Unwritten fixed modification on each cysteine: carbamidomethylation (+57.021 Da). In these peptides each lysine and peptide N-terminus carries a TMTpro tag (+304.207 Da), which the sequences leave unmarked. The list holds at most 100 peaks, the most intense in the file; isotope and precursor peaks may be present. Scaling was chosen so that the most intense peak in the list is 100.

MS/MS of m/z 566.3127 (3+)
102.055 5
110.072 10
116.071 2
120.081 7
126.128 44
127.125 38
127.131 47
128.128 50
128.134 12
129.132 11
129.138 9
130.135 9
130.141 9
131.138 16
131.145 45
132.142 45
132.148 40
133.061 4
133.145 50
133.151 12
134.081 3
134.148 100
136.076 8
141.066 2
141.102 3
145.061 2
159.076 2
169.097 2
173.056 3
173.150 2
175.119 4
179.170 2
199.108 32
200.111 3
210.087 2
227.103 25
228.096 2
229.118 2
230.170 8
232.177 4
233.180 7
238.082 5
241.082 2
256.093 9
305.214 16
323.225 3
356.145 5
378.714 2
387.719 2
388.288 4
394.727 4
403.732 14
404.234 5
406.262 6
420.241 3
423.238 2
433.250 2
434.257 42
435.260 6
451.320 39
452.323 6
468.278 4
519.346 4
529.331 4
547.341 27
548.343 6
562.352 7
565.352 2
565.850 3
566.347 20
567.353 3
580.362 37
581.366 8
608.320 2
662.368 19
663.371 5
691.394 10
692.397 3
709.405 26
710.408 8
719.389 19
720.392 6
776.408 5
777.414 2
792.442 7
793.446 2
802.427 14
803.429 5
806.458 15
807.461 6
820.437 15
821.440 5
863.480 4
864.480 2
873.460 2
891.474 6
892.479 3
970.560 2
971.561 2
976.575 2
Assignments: 451.32 y1 +K; 580.36 y2 +E; 709.41 y3 +E; 806.46 y4 +P; 403.73 y4 2+; 434.26 b1 +E; 547.34 b2 +L; 662.37 b3 +N[+0.9840]; 719.39 b4 +G; 820.44 b5 +T; 891.47 b6 +A; 562.35 y2-H2O; 691.39 y3-H2O; 394.73 y4-H2O 2+; 529.33 b2-H2O; 802.43 b5-H2O; 873.46 b6-H2O; 406.26 a1; 519.35 a2; 792.44 a5; 863.48 a6; 141.07 internal GT-H2O; 141.10 internal AP-CO; 145.06 internal N[+0.9840]G-CO; 159.08 internal GT; 169.10 internal AP; 173.06 internal N[+0.9840]G; 199.11 internal PE-CO; 227.10 internal PE; 229.12 internal LN[+0.9840]; 356.15 internal PEE; 102.06 Imm-E; 305.21 intact tag; 126.13 reporter; 127.13 reporter; 127.13 reporter; 128.13 reporter; 128.13 reporter; 129.13 reporter; 129.14 reporter; 130.14 reporter; 130.14 reporter; 131.14 reporter; 131.15 reporter; 132.14 reporter; 132.15 reporter; 133.15 reporter; 133.15 reporter; 134.15 reporter; 200.11 internal PE-CO 13C; 404.23 y4 2+ 13C; 435.26 b1 13C; 452.32 y1 13C; 548.34 b2 13C; 581.37 y2 13C; 663.37 b3 13C; 692.40 y3-H2O 13C; 710.41 y3 13C; 720.39 b4 13C; 793.45 a5 13C; 803.43 b5-H2O 13C; 807.46 y4 13C; 821.44 b5 13C; 864.48 a6 13C; 892.48 b6 13C
Matches:
1) ELN[+0.9840]GTAPEEK (0.99)
Calculated mass: 1695.9176 Da; Precursor error: -0.8 ppm; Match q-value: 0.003; Protein's organism: Homo sapiens

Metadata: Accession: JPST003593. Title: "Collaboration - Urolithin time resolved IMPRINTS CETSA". organism=Homo sapiens. Experimental condition: strain: HEK293; material: cells; fraction: 2. Proteins were cut into peptides with trypsin. The fragmentation method was HCD, and the measurements were made on Q Exactive.